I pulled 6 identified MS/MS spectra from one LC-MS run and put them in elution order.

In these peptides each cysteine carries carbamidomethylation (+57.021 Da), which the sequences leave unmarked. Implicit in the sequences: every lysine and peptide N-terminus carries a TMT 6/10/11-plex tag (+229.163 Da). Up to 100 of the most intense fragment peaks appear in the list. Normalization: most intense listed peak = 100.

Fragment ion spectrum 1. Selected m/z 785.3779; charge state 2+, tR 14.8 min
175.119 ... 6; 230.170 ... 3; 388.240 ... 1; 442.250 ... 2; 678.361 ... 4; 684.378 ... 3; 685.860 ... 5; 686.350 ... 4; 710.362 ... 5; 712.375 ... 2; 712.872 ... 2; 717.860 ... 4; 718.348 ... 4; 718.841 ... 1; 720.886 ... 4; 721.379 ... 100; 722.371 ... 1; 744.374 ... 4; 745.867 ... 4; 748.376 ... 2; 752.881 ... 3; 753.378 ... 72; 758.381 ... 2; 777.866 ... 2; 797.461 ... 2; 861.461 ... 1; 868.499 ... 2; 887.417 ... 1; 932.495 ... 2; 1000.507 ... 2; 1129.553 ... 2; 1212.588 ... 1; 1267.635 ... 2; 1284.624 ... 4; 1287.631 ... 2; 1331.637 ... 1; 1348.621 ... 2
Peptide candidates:
- M(ox)ELELAM(ox)NSDR: probable, 90%
PTMs: oxidation on M1 and oxidation on M7; Molecular formula: C60[13C]4H109N16[15N]O24S2; Precursor mass error: +2.2 ppm
Peak labels: {"175.119": "y1", "230.170": "cleaved tag", "442.250": "b2-CH4SO", "684.378": "b4-CH4SO", "748.376": "b4", "753.378": "parent-CH4SO++", "758.381": "y7-CH4SO", "797.461": "b5-CH4SO", "861.461": "b5", "868.499": "b6-CH4SO", "887.417": "y8-CH4SO", "932.495": "b6", "1000.507": "y9-CH4SO", "1129.553": "y10-CH4SO", "1331.637": "b10-CH4SO"}

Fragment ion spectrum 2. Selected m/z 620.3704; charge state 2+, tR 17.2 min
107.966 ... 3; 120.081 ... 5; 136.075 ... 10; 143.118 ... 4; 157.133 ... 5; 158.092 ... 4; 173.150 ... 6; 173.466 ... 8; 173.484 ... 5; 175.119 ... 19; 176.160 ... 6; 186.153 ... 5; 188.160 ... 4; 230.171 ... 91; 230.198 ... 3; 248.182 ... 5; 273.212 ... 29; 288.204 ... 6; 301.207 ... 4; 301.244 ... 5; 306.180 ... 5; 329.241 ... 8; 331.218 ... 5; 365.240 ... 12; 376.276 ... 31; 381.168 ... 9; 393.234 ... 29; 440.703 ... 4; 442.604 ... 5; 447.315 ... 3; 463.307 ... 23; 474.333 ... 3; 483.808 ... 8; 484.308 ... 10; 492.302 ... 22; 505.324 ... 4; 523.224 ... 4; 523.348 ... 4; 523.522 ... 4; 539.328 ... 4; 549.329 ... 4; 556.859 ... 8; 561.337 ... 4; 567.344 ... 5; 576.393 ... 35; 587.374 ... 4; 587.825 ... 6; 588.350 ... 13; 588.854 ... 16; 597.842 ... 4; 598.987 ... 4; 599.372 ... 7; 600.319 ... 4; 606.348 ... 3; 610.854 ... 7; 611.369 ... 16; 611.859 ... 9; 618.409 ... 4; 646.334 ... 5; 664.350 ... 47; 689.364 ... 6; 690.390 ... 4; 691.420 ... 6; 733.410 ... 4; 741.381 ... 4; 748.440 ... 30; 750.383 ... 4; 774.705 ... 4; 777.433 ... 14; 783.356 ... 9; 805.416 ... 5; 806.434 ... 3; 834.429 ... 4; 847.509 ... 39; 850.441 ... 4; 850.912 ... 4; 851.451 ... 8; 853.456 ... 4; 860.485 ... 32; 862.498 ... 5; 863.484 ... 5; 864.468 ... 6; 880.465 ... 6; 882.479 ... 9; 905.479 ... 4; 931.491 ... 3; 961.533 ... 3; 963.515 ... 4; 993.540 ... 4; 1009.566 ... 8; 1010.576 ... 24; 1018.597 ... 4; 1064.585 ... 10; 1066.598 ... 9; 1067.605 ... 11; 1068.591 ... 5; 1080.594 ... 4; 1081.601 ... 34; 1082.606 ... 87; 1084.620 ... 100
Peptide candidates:
- YVGDISK: confident, 99%
PTMs: only the fixed ones; Molecular formula: C51[13C]8H96N10[15N]2O16; Precursor mass error: -1.1 ppm
Peak labels: {"136.075": "immonium Y", "230.171": "cleaved tag", "365.240": "a1", "376.276": "y1", "393.234": "b1", "463.307": "y2", "492.302": "b2", "549.329": "b3", "576.393": "y3", "611.369": "parent-H2O++", "611.859": "parent-NH3++", "646.334": "b4-H2O", "664.350": "b4", "691.420": "y4", "748.440": "y5", "777.433": "b5", "847.509": "y6", "864.468": "b6"}

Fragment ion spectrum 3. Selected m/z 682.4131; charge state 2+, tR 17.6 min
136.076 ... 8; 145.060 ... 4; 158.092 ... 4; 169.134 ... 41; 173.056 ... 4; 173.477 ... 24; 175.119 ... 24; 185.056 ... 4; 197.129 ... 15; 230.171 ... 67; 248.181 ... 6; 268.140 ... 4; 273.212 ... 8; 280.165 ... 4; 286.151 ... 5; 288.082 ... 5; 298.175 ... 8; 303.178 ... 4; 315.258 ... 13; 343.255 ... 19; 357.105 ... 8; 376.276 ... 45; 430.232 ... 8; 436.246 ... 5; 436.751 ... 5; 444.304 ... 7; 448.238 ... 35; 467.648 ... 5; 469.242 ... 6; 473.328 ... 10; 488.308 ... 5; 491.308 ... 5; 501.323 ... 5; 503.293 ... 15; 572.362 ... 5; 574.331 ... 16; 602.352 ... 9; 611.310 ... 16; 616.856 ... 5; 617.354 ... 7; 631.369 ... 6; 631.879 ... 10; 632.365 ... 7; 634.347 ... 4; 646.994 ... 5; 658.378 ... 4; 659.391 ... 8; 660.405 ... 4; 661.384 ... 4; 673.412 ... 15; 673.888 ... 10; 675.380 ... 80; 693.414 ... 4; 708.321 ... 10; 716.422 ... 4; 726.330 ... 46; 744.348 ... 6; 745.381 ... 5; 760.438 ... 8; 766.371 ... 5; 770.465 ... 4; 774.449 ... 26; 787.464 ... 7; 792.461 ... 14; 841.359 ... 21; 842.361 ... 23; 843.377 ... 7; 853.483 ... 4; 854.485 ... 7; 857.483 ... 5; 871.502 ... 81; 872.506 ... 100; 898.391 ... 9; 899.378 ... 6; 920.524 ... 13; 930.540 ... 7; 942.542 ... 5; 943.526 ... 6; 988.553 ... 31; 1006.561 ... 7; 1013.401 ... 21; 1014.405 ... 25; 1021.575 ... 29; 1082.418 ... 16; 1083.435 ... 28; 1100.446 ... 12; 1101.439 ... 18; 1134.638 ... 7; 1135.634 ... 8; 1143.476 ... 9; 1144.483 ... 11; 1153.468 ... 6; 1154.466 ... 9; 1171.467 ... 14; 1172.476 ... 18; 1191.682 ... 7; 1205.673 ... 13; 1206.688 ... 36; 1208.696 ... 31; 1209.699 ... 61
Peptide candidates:
- ITGASTLDK: confident, 99%
PTMs: only the fixed ones; Molecular formula: C54[13C]8H108N12[15N]2O19; Precursor mass error: -0.6 ppm
Peak labels: {"230.171": "cleaved tag", "315.258": "a1", "343.255": "b1", "376.276": "y1", "444.304": "b2", "473.328": "a3", "491.308": "y2", "501.323": "b3", "572.362": "b4", "659.391": "b5", "673.412": "parent-H2O++", "760.438": "b6", "774.449": "y5-H2O", "792.461": "y5", "920.524": "y7", "988.553": "b8", "1021.575": "y8"}

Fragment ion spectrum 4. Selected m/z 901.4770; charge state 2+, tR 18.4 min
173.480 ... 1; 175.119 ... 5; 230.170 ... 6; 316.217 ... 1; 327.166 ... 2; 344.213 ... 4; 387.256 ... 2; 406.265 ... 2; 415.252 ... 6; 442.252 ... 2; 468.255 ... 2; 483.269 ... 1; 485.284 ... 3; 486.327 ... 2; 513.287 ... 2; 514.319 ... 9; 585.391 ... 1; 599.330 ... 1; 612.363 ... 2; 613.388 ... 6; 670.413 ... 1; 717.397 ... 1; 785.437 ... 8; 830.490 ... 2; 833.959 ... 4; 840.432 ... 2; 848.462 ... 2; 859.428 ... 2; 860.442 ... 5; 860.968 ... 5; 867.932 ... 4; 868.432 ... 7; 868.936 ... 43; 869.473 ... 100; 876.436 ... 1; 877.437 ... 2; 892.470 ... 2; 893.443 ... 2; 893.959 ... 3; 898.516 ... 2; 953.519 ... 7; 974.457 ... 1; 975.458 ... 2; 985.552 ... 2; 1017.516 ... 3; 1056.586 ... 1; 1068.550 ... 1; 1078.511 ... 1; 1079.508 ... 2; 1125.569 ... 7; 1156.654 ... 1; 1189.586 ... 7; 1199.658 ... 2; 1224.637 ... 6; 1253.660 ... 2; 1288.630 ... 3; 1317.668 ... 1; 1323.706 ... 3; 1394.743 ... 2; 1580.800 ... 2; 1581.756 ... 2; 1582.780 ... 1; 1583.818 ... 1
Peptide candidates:
- NAVVGDLSAM(ox)NPGGVR: confident, 99%
PTMs: oxidation on M10; Molecular formula: C72[13C]4H129N22[15N]O25S; Precursor mass error: +2.2 ppm
Peak labels: {"175.119": "y1", "230.170": "cleaved tag", "316.217": "a1", "344.213": "b1", "387.256": "a2", "415.252": "b2", "468.255": "y5-NH3", "485.284": "y5", "486.327": "a3", "514.319": "b3", "585.391": "a4", "599.330": "y6", "613.388": "b4", "670.413": "b5", "785.437": "b6", "840.432": "y9-CH4SO", "869.473": "parent-CH4SO++", "892.470": "parent-H2O++", "898.516": "b7", "953.519": "y10-CH4SO", "985.552": "b8", "1017.516": "y10", "1056.586": "b9", "1068.550": "y11-CH4SO", "1125.569": "y12-CH4SO", "1224.637": "y13-CH4SO", "1288.630": "y13", "1317.668": "b11", "1323.706": "y14-CH4SO", "1394.743": "y15-CH4SO"}

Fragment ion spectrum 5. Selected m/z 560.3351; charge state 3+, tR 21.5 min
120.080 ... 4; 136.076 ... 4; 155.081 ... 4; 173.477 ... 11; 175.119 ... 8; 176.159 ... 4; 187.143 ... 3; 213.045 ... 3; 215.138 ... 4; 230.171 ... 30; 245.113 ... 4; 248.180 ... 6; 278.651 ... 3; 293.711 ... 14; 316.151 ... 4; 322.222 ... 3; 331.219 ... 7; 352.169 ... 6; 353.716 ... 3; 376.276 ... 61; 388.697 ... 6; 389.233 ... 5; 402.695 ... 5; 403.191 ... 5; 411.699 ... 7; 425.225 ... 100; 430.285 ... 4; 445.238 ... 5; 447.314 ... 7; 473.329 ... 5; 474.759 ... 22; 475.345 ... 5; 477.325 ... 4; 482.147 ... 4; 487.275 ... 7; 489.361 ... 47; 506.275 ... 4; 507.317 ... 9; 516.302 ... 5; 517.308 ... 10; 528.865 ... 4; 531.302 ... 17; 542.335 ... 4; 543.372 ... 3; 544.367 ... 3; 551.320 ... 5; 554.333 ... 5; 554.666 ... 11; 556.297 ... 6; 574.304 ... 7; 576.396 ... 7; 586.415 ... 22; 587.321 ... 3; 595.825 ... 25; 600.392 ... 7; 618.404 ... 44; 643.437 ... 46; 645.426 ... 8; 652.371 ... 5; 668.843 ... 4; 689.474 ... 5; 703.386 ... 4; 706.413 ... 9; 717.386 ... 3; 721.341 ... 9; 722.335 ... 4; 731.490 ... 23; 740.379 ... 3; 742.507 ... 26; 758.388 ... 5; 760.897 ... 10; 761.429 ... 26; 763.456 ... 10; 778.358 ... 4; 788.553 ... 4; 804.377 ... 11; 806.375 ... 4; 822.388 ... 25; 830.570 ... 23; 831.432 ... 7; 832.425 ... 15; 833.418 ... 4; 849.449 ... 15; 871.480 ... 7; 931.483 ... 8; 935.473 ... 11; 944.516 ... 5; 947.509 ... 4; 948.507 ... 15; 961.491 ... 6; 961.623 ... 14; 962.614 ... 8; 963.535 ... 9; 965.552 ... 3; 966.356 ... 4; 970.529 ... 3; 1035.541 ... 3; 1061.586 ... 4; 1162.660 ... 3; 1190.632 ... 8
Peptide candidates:
- RYNADVIELK: confident, 99%
PTMs: only the fixed ones; Molecular formula: C70[13C]8H129N17[15N]2O21; Precursor mass error: +0.9 ppm
Peak labels: {"136.076": "immonium Y", "230.171": "cleaved tag", "376.276": "y1", "425.225": "b5++", "474.759": "b6++", "489.361": "y2", "531.302": "b7++", "554.333": "parent-H2O+++", "554.666": "parent-NH3+++", "595.825": "b8++", "600.392": "y3-H2O", "618.404": "y3", "652.371": "b9++", "717.386": "b4-NH3", "731.490": "y4", "830.570": "y5", "831.432": "b5-H2O", "832.425": "b5-NH3", "849.449": "b5", "931.483": "b6-NH3", "948.507": "b6", "1061.586": "b7", "1190.632": "b8"}

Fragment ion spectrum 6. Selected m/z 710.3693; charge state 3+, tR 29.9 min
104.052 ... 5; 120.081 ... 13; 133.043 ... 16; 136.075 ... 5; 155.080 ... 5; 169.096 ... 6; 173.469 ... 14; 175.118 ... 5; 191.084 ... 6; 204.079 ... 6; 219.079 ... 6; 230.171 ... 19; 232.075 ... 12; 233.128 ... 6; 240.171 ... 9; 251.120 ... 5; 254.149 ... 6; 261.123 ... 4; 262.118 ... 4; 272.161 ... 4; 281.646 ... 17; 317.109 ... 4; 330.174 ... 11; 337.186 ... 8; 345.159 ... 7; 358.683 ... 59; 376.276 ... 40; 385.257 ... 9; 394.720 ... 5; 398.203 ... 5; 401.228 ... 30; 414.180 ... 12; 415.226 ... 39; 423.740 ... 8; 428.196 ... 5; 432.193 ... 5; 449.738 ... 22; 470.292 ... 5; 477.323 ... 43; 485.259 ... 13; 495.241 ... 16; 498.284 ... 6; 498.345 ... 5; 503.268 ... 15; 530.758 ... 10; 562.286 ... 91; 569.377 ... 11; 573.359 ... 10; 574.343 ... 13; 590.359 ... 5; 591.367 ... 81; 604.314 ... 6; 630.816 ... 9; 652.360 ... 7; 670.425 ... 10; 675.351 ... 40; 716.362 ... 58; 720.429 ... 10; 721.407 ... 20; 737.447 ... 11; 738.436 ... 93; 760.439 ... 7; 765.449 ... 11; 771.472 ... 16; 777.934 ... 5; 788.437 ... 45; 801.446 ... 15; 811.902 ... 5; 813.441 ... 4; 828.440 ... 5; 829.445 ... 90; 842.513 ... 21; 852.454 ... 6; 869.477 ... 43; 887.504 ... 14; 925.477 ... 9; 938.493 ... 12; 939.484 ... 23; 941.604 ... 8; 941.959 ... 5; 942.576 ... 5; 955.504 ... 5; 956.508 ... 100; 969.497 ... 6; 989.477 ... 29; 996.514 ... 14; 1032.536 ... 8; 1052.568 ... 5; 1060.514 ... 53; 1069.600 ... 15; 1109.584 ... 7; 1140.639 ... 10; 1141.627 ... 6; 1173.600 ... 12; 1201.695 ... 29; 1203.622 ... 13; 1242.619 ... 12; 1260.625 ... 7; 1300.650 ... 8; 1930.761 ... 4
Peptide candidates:
- GQM(ox)PGICAISMFNTK: confident, 99%
PTMs: oxidation on M3; Molecular formula: C86[13C]8H155N21[15N]2O26S3; Precursor mass error: -1.1 ppm
Peak labels: {"104.052": "immonium M", "120.081": "immonium F", "133.043": "immonium C(cam)", "155.080": "int PG", "191.084": "int SM-CO", "204.079": "int CA-CO", "219.079": "int SM", "230.171": "cleaved tag", "232.075": "int CA", "254.149": "int AIS-H2O", "262.118": "int FN", "272.161": "int AIS", "345.159": "int ICA", "376.276": "y1", "428.196": "int PGIC", "432.193": "int CAIS", "477.323": "y2", "562.286": "b3", "573.359": "y3-H2O", "574.343": "y3-NH3", "591.367": "y3", "652.360": "b5-CH4SO", "716.362": "b5", "720.429": "y4-H2O", "721.407": "y4-NH3", "738.436": "y4", "765.449": "b6-CH4SO", "801.446": "a6", "829.445": "b6", "852.454": "y5-NH3", "869.477": "y5", "925.477": "b7-CH4SO", "938.493": "y6-H2O", "939.484": "y6-NH3", "956.508": "y6", "989.477": "b7", "996.514": "b8-CH4SO", "1052.568": "y7-NH3", "1060.514": "b8", "1069.600": "y7", "1140.639": "y8", "1173.600": "b9", "1242.619": "b10-H2O", "1260.625": "b10", "1300.650": "y9"}

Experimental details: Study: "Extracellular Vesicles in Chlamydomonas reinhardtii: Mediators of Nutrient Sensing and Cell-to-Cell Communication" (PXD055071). The sample was sourced from Chlamydomonas reinhardtii. Sample conditions: material: extracellular vesicles from culture medium. Proteolysis was carried out with trypsin. Tandem mass spectra were obtained on Orbitrap Fusion by means of HCD fragmentation.